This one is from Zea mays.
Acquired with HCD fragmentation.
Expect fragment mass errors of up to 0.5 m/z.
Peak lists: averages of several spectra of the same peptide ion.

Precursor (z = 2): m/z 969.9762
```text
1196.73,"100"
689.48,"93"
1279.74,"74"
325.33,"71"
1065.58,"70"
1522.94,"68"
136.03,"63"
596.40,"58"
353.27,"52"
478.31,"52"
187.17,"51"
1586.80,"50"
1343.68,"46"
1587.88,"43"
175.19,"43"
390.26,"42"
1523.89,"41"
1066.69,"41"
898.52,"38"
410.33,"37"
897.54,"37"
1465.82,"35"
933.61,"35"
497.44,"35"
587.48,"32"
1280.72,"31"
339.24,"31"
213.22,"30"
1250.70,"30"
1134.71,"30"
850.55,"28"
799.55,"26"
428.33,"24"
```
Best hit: APALGWM[+15.9949]MYNVLVSNEK (65%) / APALGWMM[+15.9949]YNVLVSNEK (30%)
The fragments leave the site open.
Labelled peaks (first sequence): y3 (390.26), y6 (689.48), y9 (1065.58), y10 (1196.73), y11 (1343.68), y13 (1586.80), y14++ (850.55), b4 (353.27), b5 (410.33), b6 (596.40), b11 (1250.70), b10-NH3 (1134.71), a4 (325.33), Imm-Y (136.03), y9 M+1 (1066.69), y13 M+1 (1587.88)